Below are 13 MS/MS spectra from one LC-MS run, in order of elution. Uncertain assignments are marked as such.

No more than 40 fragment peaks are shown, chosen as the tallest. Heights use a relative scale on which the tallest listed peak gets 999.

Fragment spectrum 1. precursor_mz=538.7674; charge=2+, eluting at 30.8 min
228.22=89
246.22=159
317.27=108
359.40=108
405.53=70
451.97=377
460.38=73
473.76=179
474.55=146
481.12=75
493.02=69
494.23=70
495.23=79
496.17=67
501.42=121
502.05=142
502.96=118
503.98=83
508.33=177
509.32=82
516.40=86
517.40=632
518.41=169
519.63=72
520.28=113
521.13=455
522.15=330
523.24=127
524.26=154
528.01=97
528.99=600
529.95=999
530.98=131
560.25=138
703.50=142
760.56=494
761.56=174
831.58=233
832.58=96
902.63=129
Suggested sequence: SSAAGE[Carbamidomethyl]GTLAR
Confidence: leaning, 75%
Next best: none
Measured neutral mass: 1075.520 Da
Labelled peaks: 228.22 = b3-H2O or y2-H2O | 246.22 = b3 or y2 | 317.27 = b4 | 359.40 = y3 | 451.97 = y9++ | 460.38 = y4 | 495.23 = y10++ | 517.40 = y5 | 518.41 = y5 13C | 529.95 = prec-H2O++ | 560.25 = b6 | 703.50 = y6 | 760.56 = y7 | 761.56 = y7 13C | 831.58 = y8 | 832.58 = y8 13C | 902.63 = y9

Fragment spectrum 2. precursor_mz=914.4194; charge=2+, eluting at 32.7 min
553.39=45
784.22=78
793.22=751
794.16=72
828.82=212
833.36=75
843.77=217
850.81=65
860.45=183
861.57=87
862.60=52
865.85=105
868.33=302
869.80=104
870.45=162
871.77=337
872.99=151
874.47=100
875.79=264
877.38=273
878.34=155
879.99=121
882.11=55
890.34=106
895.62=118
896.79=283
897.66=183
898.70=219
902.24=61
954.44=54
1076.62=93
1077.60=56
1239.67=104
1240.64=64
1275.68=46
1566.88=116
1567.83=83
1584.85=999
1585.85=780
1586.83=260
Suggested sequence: GDTTTLYSQGGH[Carbamidomethyl]GHDPK
Confidence: doubtful, 20%
Next best: GDTTTLYSQGGHGH[Carbamidomethyl]DPK [doubtful, 10%]; GDTTTLYSQGGHGHD[Carbamidomethyl]PK [doubtful, 5%]
The doubt is over which residue is modified.
Measured neutral mass: 1826.824 Da
Labelled peaks, taking the likeliest candidate: 553.39 = y5 | 793.22 = b15++ | 828.82 = y15++ | 1076.62 = y10 | 1077.60 = y10 13C | 1239.67 = y11 | 1240.64 = y11 13C | 1275.68 = b12 | 1584.85 = b15 | 1585.85 = b15 13C

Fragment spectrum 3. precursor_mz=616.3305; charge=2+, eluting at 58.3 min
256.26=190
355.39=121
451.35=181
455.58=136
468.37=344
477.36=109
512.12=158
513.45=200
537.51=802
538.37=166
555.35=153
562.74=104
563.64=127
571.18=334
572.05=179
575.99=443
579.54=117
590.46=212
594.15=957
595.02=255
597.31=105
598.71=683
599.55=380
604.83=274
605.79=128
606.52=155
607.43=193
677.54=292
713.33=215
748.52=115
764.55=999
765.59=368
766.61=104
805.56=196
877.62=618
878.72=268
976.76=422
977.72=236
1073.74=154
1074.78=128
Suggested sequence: [Carbamidomethyl]-TPVLSAEASTAK
Confidence: tentative, 55%
Next best: none
Measured neutral mass: 1230.646 Da
Labelled peaks: 256.26 = b2 | 355.39 = b3 | 468.37 = b4 | 477.36 = y5 | 537.51 = y11++ or b5-H2O | 555.35 = b5 | 606.52 = y6 | 607.43 = prec-H2O++ | 677.54 = y7 | 764.55 = y8 | 765.59 = y8 13C | 877.62 = y9 | 878.72 = y9 13C | 976.76 = y10 | 977.72 = y10 13C | 1073.74 = y11 | 1074.78 = y11 13C

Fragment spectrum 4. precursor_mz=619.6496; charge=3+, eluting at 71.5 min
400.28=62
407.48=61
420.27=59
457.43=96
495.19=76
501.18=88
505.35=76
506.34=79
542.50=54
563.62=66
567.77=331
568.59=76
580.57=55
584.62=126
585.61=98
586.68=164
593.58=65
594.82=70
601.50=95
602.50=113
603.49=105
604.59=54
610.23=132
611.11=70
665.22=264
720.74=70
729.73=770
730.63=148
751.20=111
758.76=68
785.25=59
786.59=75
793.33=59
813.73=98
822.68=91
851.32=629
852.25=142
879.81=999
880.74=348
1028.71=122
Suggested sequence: VGGE[Carbamidomethyl]ESEVTVGGLEPGRK
Confidence: doubtful, 30%
Next best: none
Measured neutral mass: 1855.927 Da
Labelled peaks: 400.28 = b4 | 407.48 = y8++ | 457.43 = y4 | 542.50 = b11-H2O++ | 567.77 = y16+++ | 586.68 = y5 | 665.22 = y13++ | 720.74 = y14-H2O++ | 729.73 = y14++ | 813.73 = y8 | 822.68 = y15++ | 851.32 = y16++ | 879.81 = y17++

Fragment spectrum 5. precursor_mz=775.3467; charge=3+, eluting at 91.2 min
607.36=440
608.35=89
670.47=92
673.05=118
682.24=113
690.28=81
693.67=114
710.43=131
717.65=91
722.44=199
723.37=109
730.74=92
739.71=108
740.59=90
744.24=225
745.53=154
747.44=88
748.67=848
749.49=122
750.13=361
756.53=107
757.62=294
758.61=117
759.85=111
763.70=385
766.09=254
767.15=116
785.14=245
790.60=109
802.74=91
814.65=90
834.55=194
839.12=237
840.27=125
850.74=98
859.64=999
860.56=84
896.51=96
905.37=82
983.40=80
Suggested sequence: C[Carbamidomethyl]AAGATNVC[Carbamidomethyl]GPGTC[Propionamide]VNLPDGYR
Confidence: doubtful, 35%
Next best: none
Measured neutral mass: 2323.018 Da
Labelled peaks: 607.36 = y5 | 608.35 = y5 13C | 682.24 = y12++ | 710.43 = y13++ | 745.53 = b8 | 790.60 = y14++ | 834.55 = y7 | 859.64 = b17++ | 905.37 = b9 | 983.40 = y18++

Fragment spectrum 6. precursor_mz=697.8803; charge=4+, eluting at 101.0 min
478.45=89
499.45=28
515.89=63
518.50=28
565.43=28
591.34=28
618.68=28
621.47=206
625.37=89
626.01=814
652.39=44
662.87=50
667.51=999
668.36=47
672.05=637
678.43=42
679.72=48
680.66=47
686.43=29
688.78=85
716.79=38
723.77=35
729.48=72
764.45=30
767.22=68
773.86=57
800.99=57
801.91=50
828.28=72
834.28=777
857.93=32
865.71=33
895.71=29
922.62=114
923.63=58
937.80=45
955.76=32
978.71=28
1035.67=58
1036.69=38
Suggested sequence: M[Oxidation]VMLLLLLSALAGLFGAAEGQ[Deamidated]AFHLGK
Confidence: doubtful, 20%
Next best: MVM[Oxidation]LLLLLSALAGLFGAAEGQ[Deamidated]AFHLGK [doubtful, 15%]
The doubt is over which residue is modified.
Measured neutral mass: 2787.492 Da
Labelled peaks, taking the likeliest candidate: 667.51 = y13++ | 672.05 = y6 | 723.77 = y14++

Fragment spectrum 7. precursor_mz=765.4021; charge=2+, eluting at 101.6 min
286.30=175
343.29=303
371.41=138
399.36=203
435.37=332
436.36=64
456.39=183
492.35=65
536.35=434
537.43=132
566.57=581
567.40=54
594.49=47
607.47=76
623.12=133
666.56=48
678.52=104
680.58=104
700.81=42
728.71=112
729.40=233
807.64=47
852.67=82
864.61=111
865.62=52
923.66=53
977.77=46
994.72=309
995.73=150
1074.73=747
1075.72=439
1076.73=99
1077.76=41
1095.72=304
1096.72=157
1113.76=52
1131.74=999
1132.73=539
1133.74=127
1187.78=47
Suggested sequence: AVDIPGLE[Carbamidomethyl]AATPYR
Confidence: tentative, 60%
Next best: AVD[Carbamidomethyl]IPGLEAATPYR [doubtful, 10%]
The doubt is over which residue is modified.
Measured neutral mass: 1528.790 Da
Labelled peaks, taking the likeliest candidate: 286.30 = b3 | 371.41 = a4 | 399.36 = b4 | 435.37 = y3 | 436.36 = y3 13C | 536.35 = y4 | 537.43 = y4 13C | 566.57 = y10++ | 607.47 = y5 | 623.12 = y11++ | 666.56 = b7 | 678.52 = y6 | 680.58 = y12++ | 852.67 = b8 | 864.61 = y7 | 865.62 = y7 13C | 923.66 = b9 | 977.77 = y8 | 994.72 = b10 | 995.73 = b10 13C | 1095.72 = b11 | 1096.72 = b11 13C | 1113.76 = y10-H2O | 1131.74 = y10 | 1132.73 = y10 13C

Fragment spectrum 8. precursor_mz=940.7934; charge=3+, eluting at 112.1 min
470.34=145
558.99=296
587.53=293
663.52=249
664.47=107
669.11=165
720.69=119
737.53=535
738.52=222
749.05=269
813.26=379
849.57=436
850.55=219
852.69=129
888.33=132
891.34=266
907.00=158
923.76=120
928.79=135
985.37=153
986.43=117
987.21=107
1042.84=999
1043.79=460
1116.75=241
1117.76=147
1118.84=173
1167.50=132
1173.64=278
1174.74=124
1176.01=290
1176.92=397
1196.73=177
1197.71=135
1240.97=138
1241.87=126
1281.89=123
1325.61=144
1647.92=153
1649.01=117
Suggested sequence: LQVEPAVDTSGVQC[Carbamidomethyl]YGPGIE[Carbamidomethyl]GQGVFR
Confidence: doubtful, 35%
Next best: none
Measured neutral mass: 2819.358 Da
Labelled peaks: 470.34 = b4 | 558.99 = y10++ | 587.53 = y11++ | 663.52 = y6 | 664.47 = y6 13C | 669.11 = y12++ | 737.53 = b7 | 738.52 = b7 13C | 749.05 = y13++ | 813.26 = y14++ | 849.57 = y7 | 850.55 = y7 13C | 852.69 = b8 | 891.34 = y16++ | 985.37 = y18++ | 1042.84 = y19++ | 1116.75 = y10 | 1117.76 = y10 13C | 1118.84 = y21-H2O++ | 1173.64 = y11 | 1174.74 = y11 13C | 1176.01 = y22++ | 1196.73 = b12 | 1197.71 = b12 13C | 1240.97 = y23++ | 1647.92 = b15 | 1649.01 = b15 13C

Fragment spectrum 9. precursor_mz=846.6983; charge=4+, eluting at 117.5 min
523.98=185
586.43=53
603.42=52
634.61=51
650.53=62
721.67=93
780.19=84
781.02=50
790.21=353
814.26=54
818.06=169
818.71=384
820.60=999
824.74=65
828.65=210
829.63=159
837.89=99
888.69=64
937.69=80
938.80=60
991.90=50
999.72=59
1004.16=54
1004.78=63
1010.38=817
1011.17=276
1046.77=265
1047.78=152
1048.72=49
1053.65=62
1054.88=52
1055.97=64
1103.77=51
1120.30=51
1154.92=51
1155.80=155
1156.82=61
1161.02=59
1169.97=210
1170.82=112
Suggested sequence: no reliable match
Measured neutral mass: 3382.764 Da

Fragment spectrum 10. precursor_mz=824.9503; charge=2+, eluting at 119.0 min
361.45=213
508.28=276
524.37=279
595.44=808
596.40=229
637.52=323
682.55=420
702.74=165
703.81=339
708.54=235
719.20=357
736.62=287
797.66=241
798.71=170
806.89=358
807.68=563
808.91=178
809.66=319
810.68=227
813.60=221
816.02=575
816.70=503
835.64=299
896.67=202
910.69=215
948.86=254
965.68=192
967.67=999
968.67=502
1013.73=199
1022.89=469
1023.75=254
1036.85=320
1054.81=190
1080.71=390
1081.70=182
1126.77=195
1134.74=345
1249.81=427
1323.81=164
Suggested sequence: VLLDQLGTTISFE[Carbamidomethyl]R
Confidence: leaning, 70%
Next best: none
Measured neutral mass: 1647.886 Da
Labelled peaks: 361.45 = y2 | 508.28 = y3 | 595.44 = y4 | 596.40 = y4 13C | 682.55 = b6 | 708.54 = y5 | 719.20 = y12++ | 809.66 = y6 | 816.02 = prec-H2O++ | 910.69 = y7 | 967.67 = y8 | 968.67 = y8 13C | 1054.81 = b10 | 1080.71 = y9 | 1081.70 = y9 13C | 1323.81 = y11

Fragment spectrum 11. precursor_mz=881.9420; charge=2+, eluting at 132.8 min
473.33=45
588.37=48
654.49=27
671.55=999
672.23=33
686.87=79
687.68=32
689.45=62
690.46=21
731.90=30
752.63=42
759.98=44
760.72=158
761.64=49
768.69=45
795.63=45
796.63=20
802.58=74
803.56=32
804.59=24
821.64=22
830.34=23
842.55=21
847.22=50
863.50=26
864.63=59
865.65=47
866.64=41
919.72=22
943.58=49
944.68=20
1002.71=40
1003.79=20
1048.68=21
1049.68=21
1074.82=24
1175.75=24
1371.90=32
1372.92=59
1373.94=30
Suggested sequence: NIQEYLSILTDPD[Carbamidomethyl]GK
Confidence: doubtful, 35%
Next best: none
Measured neutral mass: 1761.869 Da
Labelled peaks: 473.33 = y4 | 588.37 = y5 | 671.55 = y6-H2O | 689.45 = y6 | 690.46 = y6 13C | 768.69 = y13++ | 802.58 = y7 | 803.56 = y7 13C | 943.58 = b8-H2O | 1002.71 = y9 | 1003.79 = y9 13C | 1074.82 = b9 | 1175.75 = b10

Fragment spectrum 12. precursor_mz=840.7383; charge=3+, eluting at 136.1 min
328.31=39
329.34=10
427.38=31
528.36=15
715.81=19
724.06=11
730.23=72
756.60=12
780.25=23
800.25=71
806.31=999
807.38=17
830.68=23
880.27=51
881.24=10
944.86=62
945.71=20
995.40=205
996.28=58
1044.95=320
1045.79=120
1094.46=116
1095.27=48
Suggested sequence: DLVVTEVTEETVNLAWD[Carbamidomethyl]NEMR
Confidence: doubtful, 10%
Next best: DLVVTEVTEETVNLAWDNE[Carbamidomethyl]MR [doubtful, 10%]; DLVVTEVTEETVNLAWDNEM[Carbamidomethyl]R [doubtful, 5%]
The doubt is over which residue is modified.
Measured neutral mass: 2519.193 Da
Labelled peaks, taking the likeliest candidate: 328.31 = b3 | 427.38 = b4 | 528.36 = b5 | 756.60 = b7

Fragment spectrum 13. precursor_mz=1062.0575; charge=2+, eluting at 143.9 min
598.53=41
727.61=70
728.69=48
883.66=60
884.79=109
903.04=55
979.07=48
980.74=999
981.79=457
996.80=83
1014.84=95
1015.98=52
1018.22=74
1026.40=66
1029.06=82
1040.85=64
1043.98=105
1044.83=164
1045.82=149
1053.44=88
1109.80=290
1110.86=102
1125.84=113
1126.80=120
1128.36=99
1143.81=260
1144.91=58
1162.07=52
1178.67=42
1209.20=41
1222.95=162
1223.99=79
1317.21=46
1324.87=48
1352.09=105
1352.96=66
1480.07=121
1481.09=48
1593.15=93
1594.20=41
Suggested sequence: QTSTIIQELEPGVEYFIR
Confidence: confident, 99%
Next best: none
Chemical formula: C96H151N23O31 | Protein's organism: Homo sapiens | Measured neutral mass: 2122.100 Da
Labelled peaks: 598.53 = y4 | 727.61 = y5 | 884.79 = b8-NH3 | 980.74 = y8 | 981.79 = y8 13C | 996.80 = b9-H2O | 1014.84 = b9 | 1015.98 = b9 13C | 1053.44 = prec-H2O++ | 1109.80 = y9 | 1110.86 = y9 13C | 1125.84 = b10-H2O | 1126.80 = b10-NH3 | 1143.81 = b10 | 1144.91 = b10 13C | 1222.95 = y10 | 1352.09 = y11 | 1352.96 = y11 13C | 1480.07 = y12 | 1481.09 = y12 13C | 1593.15 = y13 | 1594.20 = y13 13C

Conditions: Taxon: Homo sapiens. Recorded for this sample: material: carotid atherosclerotic plaque tissue; clinical group: carotid atherosclerosis; method: SDS-PAGE in-gel tryptic digest, label-free LC-MS/MS; fraction: gel band 1. The proteins underwent trypsin digestion. The data were collected using CID fragmentation. Expect fragment mass errors of up to 0.5 m/z.